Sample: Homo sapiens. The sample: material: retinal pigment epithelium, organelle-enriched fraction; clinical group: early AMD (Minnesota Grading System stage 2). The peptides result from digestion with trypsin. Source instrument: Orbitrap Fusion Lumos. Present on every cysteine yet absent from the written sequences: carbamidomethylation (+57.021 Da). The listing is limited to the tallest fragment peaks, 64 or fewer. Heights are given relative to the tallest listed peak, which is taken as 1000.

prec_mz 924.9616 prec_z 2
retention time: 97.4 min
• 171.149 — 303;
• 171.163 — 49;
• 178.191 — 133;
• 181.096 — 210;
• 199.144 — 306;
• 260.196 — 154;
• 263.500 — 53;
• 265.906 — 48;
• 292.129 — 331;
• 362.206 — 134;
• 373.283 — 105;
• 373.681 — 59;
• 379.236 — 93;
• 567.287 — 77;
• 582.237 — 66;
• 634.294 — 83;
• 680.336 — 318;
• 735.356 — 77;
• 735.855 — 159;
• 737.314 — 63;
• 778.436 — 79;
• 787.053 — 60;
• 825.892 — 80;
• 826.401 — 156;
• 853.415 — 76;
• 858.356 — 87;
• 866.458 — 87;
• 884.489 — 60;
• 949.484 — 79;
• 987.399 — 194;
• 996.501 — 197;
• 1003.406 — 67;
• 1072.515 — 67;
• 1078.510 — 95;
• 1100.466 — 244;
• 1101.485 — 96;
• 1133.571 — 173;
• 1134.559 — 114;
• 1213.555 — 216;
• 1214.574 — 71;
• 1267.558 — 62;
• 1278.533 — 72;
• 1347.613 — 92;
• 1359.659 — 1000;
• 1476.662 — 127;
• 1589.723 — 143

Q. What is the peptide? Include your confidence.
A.
1. VVYQPEHMSFEELLK | 99%

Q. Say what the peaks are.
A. {"y2+": 260.196, "y3+": 373.283, "y6+": 778.436, "y8+": 996.501, "y9+": 1133.571, "y9++": 567.287, "y11+": 1359.659, "y11++": 680.336, "y13++": 825.892, "b2+": 199.144, "b3+": 362.206, "b7+": 853.415, "b11+": 1347.613, "b12+": 1476.662, "b13+": 1589.723, "y12-H2O++": 735.356, "y12-NH3++": 735.855, "a2+": 171.149, "internal YQ": 292.129, "internal PEHMS": 582.237, "y13++ iso1": 826.401}

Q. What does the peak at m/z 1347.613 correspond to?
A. It is b11+ at m/z 1347.613: the first 11 residues (VVYQPEHMSFE), charge 1+.